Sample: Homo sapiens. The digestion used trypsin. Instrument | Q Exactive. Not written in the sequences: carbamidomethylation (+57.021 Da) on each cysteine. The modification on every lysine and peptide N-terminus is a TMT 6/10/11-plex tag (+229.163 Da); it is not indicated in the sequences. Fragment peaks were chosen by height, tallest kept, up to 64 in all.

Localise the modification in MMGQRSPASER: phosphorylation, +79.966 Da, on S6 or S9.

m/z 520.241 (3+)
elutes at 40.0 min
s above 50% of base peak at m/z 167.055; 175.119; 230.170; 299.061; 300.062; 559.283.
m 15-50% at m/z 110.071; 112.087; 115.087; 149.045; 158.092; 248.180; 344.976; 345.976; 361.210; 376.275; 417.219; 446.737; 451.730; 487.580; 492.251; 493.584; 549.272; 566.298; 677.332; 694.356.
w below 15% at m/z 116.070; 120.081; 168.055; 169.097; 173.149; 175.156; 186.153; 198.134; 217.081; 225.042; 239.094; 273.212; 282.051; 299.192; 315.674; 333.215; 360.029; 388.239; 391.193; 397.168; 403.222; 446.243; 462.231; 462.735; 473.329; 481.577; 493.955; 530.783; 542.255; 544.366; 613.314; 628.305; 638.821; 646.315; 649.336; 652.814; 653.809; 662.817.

S6, not S9, is consistent with y3 at 391.193, y4 at 462.231 and y5 at 559.283. The site is S6: MMGQRS(ph)PASER.

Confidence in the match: 0.99
Fragment assignments:
imm. R-NH3 112.087
y1-NH3 158.092
y1 175.119
intact tag 230.170
a1 333.215
b1 361.210
y3 391.193
b5^2 417.219
b6-H3PO4^2 451.730
y4 462.231
precursor-H3PO4^3 487.580
b2 492.251
y5-NH3 542.255
b3 549.272
y5 559.283
y6-H3PO4 628.305
a4 649.336
b4 677.332